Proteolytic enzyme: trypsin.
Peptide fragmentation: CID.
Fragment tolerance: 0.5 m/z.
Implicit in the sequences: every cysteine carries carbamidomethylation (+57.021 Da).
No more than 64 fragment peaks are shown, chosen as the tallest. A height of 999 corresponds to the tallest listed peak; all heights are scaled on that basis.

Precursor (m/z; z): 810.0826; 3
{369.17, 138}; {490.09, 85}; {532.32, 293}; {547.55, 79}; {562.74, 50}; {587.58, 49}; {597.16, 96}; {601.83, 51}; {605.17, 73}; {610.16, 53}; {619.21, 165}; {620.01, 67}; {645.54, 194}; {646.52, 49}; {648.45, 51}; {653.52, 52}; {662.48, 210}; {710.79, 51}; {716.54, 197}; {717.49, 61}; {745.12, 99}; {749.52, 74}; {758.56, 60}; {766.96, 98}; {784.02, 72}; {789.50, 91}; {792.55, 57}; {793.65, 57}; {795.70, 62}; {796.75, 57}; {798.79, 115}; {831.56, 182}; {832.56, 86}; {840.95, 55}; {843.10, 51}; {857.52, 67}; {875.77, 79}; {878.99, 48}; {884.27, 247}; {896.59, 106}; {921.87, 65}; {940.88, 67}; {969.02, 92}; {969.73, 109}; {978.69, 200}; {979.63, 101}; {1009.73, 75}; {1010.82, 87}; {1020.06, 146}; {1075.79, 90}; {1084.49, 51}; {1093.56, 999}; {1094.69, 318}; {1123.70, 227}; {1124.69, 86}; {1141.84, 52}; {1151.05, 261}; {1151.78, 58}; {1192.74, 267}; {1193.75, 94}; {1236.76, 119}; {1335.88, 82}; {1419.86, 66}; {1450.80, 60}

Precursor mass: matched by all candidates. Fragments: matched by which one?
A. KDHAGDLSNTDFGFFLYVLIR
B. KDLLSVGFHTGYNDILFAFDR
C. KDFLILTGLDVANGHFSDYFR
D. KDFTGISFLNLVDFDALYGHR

KDFTGISFLNLVDFDALYGHR, labeled D.

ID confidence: almost certain
Fragment annotation:
490.09: y8++
532.32: y4 or b5-NH3
547.55: y9++
597.16: y10++
619.21: b11++
645.54: y5
646.52: y5 13C
653.52: y11++
662.48: b6
716.54: y6
717.49: y6 13C
749.52: b7
766.96: y13++
831.56: y7
832.56: y7 13C
884.27: y15++
896.59: b8
969.02: y17++
978.69: y8
979.63: y8 13C
1009.73: b9
1010.82: y18-H2O++
1093.56: y9
1094.69: y9 13C
1123.70: b10
1124.69: b10 13C
1141.84: y20-H2O++
1151.05: y20++
1192.74: y10
1193.75: y10 13C
1236.76: b11
1335.88: b12
1419.86: y12
1450.80: b13